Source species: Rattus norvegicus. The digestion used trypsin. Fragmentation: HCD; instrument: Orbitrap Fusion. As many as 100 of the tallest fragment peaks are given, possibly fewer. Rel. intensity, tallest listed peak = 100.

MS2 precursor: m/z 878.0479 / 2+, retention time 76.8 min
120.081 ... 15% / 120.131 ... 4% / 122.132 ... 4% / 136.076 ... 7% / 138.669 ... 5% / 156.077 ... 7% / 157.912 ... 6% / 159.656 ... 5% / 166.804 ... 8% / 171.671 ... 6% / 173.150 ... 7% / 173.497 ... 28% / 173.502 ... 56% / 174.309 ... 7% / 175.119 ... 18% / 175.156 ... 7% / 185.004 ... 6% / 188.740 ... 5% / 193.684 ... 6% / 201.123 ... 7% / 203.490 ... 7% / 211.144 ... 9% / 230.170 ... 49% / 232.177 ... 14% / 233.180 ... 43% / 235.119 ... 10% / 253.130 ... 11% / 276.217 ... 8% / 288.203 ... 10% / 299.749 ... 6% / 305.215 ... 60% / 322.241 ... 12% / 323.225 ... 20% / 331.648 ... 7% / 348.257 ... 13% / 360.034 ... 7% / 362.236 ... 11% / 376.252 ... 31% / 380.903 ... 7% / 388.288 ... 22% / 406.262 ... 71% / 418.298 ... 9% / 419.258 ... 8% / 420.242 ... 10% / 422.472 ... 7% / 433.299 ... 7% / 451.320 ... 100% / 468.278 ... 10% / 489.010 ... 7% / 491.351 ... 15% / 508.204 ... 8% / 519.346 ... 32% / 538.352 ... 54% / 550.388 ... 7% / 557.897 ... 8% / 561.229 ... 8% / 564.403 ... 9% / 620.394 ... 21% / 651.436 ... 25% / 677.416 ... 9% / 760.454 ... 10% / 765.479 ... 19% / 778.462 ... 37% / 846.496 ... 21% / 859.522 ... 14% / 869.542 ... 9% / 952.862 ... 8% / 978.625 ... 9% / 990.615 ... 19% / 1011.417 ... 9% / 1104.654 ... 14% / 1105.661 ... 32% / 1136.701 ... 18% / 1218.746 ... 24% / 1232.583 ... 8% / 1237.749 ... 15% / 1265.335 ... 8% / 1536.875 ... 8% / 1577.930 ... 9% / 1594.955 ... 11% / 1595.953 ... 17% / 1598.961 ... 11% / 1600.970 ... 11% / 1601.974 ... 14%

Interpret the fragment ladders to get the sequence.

The precursor sits at m/z 878.0479 with charge 2+, so the neutral mass is 1754.081 Da.

y ions read from the C-terminal end; the starting point is water plus a proton (19.018):
y1 451.320: +432.302 = K(+304.21)
y2 538.352: +87.032 = S
y3 651.436: +113.084 = L/I
y4 765.479: +114.043 = N
Intact peptide (MH+) less the final y ion: 989.61 = a gap, left open

For the b series, read from the N-terminus and start from a proton (1.007):
b1 406.262: +405.255 = T with the terminal +304.21
b2 519.346: +113.084 = L/I
b3 620.394: +101.048 = T
b4 677.416: +57.022 = G
b5 778.462: +101.046 = T
b7 990.615: +212.153 = a gap that could be L/I + V
b8 1104.654: +114.039 = N
Last b -> MH+ - H2O (whole peptide): 632.42 = a gap, left open

Result: (+304.21)-TLTGT[gap 212.153]NLSK(+304.21), incomplete where a mass is shown. Read L as L or I.

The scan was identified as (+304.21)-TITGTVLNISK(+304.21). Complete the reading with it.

VL weighs 212.152, for the gap of 212.153.
Peptide mass: 1754.080 Da (calculated).

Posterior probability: 99%
Fragment assignments:
y1 451.320
b1 406.262
cleaved tag 305.215
y2 538.352
b5 778.462
b2 519.346
y3 651.436
y9-H2O 1218.746
b3 620.394
y4 765.479
b7 990.615
a2 491.351
b6-H2O 859.522
b8 1104.654
b5-H2O 760.454
b4 677.416
prec-NH3^2+ 869.542